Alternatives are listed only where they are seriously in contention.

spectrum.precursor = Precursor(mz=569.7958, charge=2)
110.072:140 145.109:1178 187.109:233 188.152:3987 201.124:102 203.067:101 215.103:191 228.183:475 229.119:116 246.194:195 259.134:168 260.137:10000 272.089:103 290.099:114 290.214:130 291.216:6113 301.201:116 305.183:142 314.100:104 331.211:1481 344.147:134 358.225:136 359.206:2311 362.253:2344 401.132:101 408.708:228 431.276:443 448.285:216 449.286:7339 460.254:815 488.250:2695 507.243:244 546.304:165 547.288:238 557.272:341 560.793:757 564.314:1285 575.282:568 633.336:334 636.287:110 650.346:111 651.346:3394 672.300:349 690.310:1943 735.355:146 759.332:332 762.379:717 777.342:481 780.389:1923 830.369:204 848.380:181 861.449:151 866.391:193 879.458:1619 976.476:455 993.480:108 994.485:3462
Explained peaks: whole tag = 145.109, int. VE-CO = 201.124, int. SD = 203.067, int. VE = 229.119, b_1 = 260.137, int. SDS-H2O = 272.089, int. SDS = 290.099, y_1 = 291.216, a_2 = 331.211, b_2 = 359.206, y_2 = 362.253, y_3-H2O = 431.276, y_3 = 449.286, a_3 = 460.254, b_3 = 488.250, y_4-H2O = 546.304, y_4-NH3 = 547.288, b_4-H2O = 557.272, precursor-H2O 2+ = 560.793, y_4 = 564.314, b_4 = 575.282, y_5-H2O = 633.336, y_5 = 651.346, b_5-H2O = 672.300, b_5 = 690.310, b_6-H2O = 759.332, y_6-H2O = 762.379, b_6 = 777.342, y_6 = 780.389, b_7-H2O = 830.369, b_7 = 848.380, y_7-H2O = 861.449, y_7 = 879.458
Putative peptide: [+144.1021]-DVESDSAK[+144.1021], probability 99%
Chemical formula: C41[13C]6H79N11[15N]2O19; Calculated monoisotopic mass: 1137.5757 Da; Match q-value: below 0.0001; Protein match: Protein disulfide-isomerase (P4hb, P09103); Order not shown by the fragments: none

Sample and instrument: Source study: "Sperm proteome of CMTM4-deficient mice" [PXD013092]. The specimen is from Mus musculus. Sample conditions: material: sperm; itraq mix: Cmtm4 knockout and wild type. Peptides were generated by digestion with trypsin. MS used: Q Exactive.